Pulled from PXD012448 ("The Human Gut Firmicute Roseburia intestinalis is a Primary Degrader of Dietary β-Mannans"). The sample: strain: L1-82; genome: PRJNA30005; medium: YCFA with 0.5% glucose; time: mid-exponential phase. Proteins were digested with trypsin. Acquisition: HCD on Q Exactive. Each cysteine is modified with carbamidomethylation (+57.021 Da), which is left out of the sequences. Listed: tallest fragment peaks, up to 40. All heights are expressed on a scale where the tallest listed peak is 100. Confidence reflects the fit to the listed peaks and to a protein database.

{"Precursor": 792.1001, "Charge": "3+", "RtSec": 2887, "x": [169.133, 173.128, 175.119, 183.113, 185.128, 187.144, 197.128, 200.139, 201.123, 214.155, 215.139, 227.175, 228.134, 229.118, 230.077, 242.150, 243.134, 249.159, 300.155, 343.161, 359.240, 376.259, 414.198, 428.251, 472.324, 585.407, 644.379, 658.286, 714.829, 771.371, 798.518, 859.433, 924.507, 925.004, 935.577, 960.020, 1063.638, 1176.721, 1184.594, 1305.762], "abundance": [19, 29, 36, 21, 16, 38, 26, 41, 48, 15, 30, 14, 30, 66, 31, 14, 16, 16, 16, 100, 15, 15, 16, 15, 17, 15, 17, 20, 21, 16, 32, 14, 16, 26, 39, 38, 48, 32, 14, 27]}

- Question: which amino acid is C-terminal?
  Arginine (R)

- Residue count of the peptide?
  It contains 21 residues.

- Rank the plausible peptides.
  IDNLADAENLEIQHNVILALR [firm]

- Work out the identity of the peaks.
  175.119 y1 | 359.240 y3 | 472.324 y4 | 585.407 y5 | 798.518 y7 | 935.577 y8 | 1063.638 y9 | 1176.721 y10 | 1305.762 y11 | 924.507 y16^2 | 960.020 y17^2 | 229.118 b2 | 343.161 b3 | 644.379 y11-H2O^2 | 201.123 a2 | 185.128 LA internal | 200.139 NL-CO internal | 214.155 IQ-CO internal | 215.139 LE-CO internal | 227.175 IL internal | 228.134 NL internal | 230.077 DN internal | 242.150 IQ internal | 243.134 LE internal | 300.155 LAD internal | 414.198 DNLA internal | 925.004 y16^2 13C

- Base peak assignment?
  Ion: b3. m/z: 343.161. Corresponds to the first 3 residues (IDN), charge 1+.